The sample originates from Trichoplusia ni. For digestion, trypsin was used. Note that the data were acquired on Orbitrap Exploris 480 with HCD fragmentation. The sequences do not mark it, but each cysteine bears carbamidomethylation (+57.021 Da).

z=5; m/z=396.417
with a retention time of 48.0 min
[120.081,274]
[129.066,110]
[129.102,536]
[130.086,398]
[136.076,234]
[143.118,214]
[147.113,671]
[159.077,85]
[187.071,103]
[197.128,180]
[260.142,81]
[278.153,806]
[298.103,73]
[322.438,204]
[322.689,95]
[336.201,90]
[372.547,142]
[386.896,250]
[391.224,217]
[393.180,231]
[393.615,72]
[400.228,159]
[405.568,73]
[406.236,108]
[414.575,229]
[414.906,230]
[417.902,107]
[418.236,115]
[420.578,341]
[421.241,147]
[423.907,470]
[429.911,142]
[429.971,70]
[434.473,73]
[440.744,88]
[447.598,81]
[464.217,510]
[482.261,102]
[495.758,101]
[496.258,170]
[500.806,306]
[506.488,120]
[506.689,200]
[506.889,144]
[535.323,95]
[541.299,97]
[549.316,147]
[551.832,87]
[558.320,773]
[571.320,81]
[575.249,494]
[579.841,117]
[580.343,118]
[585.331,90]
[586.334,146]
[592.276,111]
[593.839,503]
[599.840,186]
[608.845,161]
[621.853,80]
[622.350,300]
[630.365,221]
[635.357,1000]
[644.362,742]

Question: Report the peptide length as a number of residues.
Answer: The peptide has 17 residues.

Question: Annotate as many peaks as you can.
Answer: 635.357 [b(11)-H2O++] | 278.153 [y(2)] | 558.320 [b(9)++] | 644.362 [b(11)++] | 147.113 [y(1)] | 129.102 [y(1)-H2O] | 464.217 [y(4)] | 593.839 [b(10)++] | 575.249 [y(5)-NH3] | 130.086 [y(1)-NH3] | 500.806 [b(8)++] | 120.081 [imm F] | 393.180 [y(3)] | 549.316 [b(9)-H2O++] | 372.547 [b(9)+++] | 429.911 [b(11)+++] | 592.276 [y(5)] | 187.071 [int(DA)] | 585.331 [b(10)-NH3++] | 159.077 [int(DA-CO)] | 260.142 [y(2)-H2O]

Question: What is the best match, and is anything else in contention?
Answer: RLIGRKFEDATVQADMK (confidence 0.99)

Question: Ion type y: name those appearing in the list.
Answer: y1, y2, y3, y4 and y5.

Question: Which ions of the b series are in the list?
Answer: b8, b9, b10 and b11.

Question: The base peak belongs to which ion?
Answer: The m/z 635.357 peak is b(11)-H2O++, meaning the first 11 residues (RLIGRKFEDAT), charge 2+ after loss of water.